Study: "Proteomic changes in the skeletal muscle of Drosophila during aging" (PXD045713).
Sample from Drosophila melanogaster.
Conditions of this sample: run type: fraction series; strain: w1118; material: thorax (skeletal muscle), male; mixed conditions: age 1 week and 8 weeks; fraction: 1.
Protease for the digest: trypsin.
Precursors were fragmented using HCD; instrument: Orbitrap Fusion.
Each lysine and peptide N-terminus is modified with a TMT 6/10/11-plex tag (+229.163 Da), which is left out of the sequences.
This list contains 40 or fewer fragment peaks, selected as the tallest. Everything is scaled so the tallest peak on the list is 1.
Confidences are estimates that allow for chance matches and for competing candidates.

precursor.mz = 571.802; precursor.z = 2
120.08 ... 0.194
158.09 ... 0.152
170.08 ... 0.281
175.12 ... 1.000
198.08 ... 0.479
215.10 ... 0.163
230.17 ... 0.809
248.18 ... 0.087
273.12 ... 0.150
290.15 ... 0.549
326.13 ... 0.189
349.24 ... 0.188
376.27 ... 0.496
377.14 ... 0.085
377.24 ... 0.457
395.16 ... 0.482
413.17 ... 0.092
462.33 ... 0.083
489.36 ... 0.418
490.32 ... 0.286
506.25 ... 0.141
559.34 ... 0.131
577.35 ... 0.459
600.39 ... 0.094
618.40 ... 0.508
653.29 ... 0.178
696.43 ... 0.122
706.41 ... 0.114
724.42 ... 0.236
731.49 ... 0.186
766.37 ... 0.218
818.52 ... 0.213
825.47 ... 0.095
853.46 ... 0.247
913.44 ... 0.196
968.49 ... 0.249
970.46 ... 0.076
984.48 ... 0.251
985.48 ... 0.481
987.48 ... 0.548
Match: FISFEDR
Conf.: 0.90
Mods: only the fixed ones; Molecular formula: C50[13C]4H80N11[15N]O15; Matched intensity: 52%; Backbone bonds with an ion: 6 of 6; Species: Drosophila melanogaster; Stretches of unproven order: none
Peaks accounted for: 175.12 is y1 | 230.17 is cleaved tag | 290.15 is y2 | 577.35 is b3 | 377.24 is b1 | 490.32 is b2 | 968.49 is b6 | 853.46 is b5 | 724.42 is b4 | 766.37 is y6 | 120.08 is F immonium | 349.24 is a1 | 653.29 is y5 | 158.09 is y1-NH3 | 273.12 is y2-NH3 | 559.34 is b3-H2O | 696.43 is a4 | 706.41 is b4-H2O | 825.47 is a5 | 462.33 is a2